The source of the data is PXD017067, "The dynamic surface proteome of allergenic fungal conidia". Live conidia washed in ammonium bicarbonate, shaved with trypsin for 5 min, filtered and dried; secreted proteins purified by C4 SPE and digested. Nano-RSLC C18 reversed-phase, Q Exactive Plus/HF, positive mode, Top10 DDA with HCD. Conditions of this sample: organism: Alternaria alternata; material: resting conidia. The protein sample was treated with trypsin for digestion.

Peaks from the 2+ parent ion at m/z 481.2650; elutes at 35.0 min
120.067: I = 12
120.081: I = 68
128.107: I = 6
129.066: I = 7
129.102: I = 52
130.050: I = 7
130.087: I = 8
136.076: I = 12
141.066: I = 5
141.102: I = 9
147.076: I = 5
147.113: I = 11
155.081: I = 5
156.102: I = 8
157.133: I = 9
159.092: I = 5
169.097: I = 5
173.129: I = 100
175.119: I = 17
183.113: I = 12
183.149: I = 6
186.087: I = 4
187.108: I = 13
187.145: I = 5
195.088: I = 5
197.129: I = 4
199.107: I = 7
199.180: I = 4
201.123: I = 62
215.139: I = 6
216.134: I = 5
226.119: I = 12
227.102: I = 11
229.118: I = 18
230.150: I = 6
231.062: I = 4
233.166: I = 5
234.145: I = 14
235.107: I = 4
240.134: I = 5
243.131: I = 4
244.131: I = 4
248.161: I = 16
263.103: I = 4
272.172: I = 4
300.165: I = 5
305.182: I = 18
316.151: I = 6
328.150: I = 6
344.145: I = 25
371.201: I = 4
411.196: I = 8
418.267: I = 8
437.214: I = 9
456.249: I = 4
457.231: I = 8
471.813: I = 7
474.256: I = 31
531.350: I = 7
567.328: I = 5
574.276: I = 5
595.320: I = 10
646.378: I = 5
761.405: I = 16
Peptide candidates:
1) SLDDLLASK	99%
Modifications: none
Elemental formula: C41H72N10O16
Precursor mass error: +2.8 ppm
Intensity explained: 46%
Bonds covered: 7 of 8
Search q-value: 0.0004
Order not shown by the fragments: S1-L2
Peaks accounted for: 129.102 -> y1-H2O, 130.087 -> y1-NH3, 147.113 -> y1, 173.129 -> a2, 183.113 -> b2-H2O, 201.123 -> b2, 216.134 -> y2-H2O, 234.145 -> y2, 305.182 -> y3, 316.151 -> b3, 344.145 -> internal-LDD, 418.267 -> y4, 457.231 -> internal-LDDL, 531.350 -> y5, 646.378 -> y6, 761.405 -> y7